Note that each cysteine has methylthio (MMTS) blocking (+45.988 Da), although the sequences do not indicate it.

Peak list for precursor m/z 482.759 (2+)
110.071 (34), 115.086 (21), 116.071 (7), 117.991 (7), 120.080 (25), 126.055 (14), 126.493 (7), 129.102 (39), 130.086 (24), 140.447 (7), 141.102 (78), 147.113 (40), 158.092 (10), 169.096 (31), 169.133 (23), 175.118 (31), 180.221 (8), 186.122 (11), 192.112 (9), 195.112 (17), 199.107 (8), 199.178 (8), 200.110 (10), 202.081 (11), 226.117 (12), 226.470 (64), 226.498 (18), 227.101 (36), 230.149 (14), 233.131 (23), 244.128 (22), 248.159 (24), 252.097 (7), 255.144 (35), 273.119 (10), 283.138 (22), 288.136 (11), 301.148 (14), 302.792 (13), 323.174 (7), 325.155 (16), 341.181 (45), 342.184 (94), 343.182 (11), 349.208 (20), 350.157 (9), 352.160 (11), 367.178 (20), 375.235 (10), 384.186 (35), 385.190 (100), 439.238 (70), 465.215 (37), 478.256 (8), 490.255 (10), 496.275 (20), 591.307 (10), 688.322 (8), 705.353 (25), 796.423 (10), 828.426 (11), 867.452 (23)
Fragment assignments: y1 +K = 147.113, y2 +T = 248.159, y3 +T = 349.208, y4 +F = 496.275, y7 +NSV = 796.423, y8 +A = 867.452, b2 +PA = 169.096, b3 +N = 283.138, y1-H2O = 129.102, y1-NH3 = 130.086, y2-H2O = 230.149, b4-H2O = 352.160, a2 = 141.102, a3 = 255.144, internal ANS = 273.119, internal NSV = 301.148, imm F = 120.080
Ranked matches:
  PANSVFTTK (99%)
Calculated mass: 963.5025 Da; Matched intensity: 31%; Backbone bonds with an ion: 7 of 8; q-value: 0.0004; Source protein: Zinc finger CCCH-type antiviral protein 1 (ZC3HAV1, Q7Z2W4); Protein's organism: Homo sapiens; Precursor neutral mass: 963.503 Da

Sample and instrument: Species: Homo sapiens. Recorded for this sample: strain: HEK293T; material: whole-cell lysate; extract: none (whole-cell digest); pool: Control-PEROXO and HA-PEROXO cells combined, high pH fractionated. Cleavage enzyme: trypsin. MS instrument: Q Exactive HF-X.